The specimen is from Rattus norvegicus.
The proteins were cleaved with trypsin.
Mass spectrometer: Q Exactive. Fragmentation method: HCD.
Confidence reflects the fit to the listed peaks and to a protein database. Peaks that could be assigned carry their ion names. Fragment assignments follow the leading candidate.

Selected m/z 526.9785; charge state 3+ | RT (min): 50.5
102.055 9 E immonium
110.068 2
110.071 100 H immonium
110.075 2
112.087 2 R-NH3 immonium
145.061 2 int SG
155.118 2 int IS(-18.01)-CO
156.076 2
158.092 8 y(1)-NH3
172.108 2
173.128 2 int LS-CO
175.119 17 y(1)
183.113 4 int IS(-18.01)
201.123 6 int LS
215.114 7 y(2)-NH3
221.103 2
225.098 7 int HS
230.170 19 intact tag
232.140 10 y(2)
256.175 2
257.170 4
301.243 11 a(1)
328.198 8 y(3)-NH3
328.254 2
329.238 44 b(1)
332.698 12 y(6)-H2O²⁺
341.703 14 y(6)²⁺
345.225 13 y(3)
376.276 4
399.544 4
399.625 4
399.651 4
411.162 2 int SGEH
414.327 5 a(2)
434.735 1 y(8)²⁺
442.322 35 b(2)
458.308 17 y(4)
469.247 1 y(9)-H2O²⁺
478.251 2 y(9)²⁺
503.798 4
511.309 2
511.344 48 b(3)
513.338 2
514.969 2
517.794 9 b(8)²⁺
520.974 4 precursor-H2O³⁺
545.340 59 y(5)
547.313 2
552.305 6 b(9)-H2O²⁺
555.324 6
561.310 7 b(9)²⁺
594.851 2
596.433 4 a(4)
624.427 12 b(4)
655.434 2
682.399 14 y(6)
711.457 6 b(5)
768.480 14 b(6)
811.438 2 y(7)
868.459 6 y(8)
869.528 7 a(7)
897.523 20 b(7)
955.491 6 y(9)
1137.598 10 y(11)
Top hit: (+229.16)-VIS(-18.01)LSGEHSIIGR (highly likely, 90%)
PTMs: a TMT 6/10/11-plex tag on the N-terminus and dehydration on S3; Chemical formula: C67[13C]4H120N19[15N]O20; Theoretical neutral mass: 1577.9092 Da; Mass error: +2.8 ppm; Observed mass: 1577.914 Da